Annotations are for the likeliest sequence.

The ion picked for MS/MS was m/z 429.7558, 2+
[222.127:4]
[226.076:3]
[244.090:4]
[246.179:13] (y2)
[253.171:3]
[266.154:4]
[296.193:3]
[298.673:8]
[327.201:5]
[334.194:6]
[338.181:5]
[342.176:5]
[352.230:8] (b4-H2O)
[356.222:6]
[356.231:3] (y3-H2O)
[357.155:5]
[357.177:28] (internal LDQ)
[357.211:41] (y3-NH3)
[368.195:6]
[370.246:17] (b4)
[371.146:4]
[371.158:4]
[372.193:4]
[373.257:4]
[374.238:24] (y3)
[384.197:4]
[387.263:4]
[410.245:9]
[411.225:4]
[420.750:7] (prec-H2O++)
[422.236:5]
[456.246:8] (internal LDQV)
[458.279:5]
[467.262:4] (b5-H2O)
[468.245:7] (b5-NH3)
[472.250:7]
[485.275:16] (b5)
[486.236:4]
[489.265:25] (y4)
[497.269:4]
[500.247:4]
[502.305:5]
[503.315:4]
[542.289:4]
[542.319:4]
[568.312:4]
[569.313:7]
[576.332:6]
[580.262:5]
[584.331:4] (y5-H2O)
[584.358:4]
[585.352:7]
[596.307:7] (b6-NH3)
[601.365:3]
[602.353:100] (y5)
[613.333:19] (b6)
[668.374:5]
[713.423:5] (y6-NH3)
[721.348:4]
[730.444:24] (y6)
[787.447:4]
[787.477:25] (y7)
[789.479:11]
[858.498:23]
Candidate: AGKLDQVK [confident]
Modifications: none; Calculated monoisotopic mass: 857.4971 Da; Intensity explained: 62%; Bond coverage: 6 of 7; Precursor neutral mass: 857.497 Da; Order not fixed by the main ion series: V7-K8

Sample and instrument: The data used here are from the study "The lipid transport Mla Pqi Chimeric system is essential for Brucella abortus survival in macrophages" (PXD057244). Taxon: Brucella abortus. Cells lysed with DDM buffer and sonicated; avidin blocking; MpcA-StrepTag affinity purification on MagStrep XT beads; FASP tryptic digestion; LC-MS/MS on a timsTOF Pro. Sample details: material: cell lysate; extract: Strep-tag affinity pull-down of MpcA (MagStrep XT beads). Proteolysis: trypsin. Recorded on timsTOF Pro.